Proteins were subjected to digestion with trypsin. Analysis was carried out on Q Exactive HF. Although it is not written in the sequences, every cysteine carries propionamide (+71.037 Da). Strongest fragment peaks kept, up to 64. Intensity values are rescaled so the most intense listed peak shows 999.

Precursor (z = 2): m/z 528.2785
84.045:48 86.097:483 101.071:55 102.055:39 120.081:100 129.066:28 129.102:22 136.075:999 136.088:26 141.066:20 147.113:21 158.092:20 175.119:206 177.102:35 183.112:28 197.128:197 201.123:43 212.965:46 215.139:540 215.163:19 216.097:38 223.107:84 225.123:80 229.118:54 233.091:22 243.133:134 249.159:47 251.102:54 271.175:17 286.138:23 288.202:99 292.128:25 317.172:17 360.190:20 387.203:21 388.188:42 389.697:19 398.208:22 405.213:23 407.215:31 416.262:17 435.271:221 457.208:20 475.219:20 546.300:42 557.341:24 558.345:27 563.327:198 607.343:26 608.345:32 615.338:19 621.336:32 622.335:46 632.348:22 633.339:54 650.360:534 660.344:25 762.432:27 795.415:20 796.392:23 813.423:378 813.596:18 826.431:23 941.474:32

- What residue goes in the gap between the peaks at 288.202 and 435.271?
  The spacing of 147.069 matches phenylalanine (F), whose residue mass is 147.068.

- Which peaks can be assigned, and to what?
  84.045: imm. E-H2O
86.097: imm. L/I
101.071: imm. Q
102.055: a1+
120.081: imm. F
136.075: imm. Y
158.092: y1-NH3+
175.119: y1+
215.139: a2+
216.097: internal SQ
223.107: internal YS-CO
225.123: b2-H2O+
233.091: internal YS-H2O
243.133: b2+
251.102: internal YS
271.175: y2-NH3+
288.202: y2+
317.172: y5-NH3++
388.188: b3-H2O+
398.208: y6-H2O++
407.215: y6++
435.271: y3+
475.219: b4-H2O+
546.300: y4-NH3+
563.327: y4+
632.348: y5-H2O+
633.339: y5-NH3+
650.360: y5+
795.415: y6-H2O+
796.392: y6-NH3+
813.423: y6+

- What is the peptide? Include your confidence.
  ELYSQFLR
Posterior probability: 0.99